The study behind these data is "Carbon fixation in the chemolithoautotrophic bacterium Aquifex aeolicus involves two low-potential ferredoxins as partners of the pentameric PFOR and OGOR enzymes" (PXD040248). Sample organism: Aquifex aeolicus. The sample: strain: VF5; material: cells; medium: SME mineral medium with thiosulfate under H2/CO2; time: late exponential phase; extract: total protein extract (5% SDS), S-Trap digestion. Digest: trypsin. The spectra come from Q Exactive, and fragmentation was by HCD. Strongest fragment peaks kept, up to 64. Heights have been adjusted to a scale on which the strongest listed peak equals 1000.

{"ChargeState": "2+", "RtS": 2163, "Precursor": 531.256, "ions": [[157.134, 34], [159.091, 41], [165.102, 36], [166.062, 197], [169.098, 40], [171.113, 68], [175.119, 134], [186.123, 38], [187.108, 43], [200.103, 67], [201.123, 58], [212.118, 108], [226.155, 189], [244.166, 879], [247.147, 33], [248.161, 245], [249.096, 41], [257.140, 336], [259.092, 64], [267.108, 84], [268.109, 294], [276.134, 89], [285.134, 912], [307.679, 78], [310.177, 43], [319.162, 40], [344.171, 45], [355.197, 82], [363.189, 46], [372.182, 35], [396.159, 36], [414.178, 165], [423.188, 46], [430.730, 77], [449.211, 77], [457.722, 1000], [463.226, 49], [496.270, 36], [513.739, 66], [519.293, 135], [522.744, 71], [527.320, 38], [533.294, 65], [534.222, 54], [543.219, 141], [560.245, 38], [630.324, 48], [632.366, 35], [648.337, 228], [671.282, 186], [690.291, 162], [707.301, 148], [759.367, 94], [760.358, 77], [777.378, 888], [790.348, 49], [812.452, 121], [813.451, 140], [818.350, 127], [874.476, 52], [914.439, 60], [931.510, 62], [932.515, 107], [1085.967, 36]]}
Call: FHEEFQPK - secure
PTMs: none
Elemental formula: C50H68N12O14
Calculated mass: 1060.4978 Da
Bond coverage: 6 of 7
Protein match: Diaminopimelate epimerase (dapF, O67693)
Location: 177-184
Residues the ladder does not order: P7-K8
Peak assignments: y2-18 at 226.16, y2 at 244.17, int HE-18 at 249.10, a2 at 257.14, int EE at 259.09, int HE at 267.11, int FQ at 276.13, b2 at 285.13, y3-17 at 355.20, b3 at 414.18, y7-17^2 at 449.21, y7^2 at 457.72, y4 at 519.29, precursor-17^2 at 522.74, int EEFQ at 534.22, b4 at 543.22, y5-18 at 630.32, y5 at 648.34, b5 at 690.29, y6-18 at 759.37, y6-17 at 760.36, y6 at 777.38, a6 at 790.35, b6 at 818.35, y7 at 914.44
Looks chimeric with: KGEIVGIDTK, 2+, precursor 530.31. Ions: b2 at 186.12, y2 at 248.16, y3 at 363.19, b5 at 527.32, y5 at 533.29, y6 at 632.37, b8 at 812.45, y9 at 931.51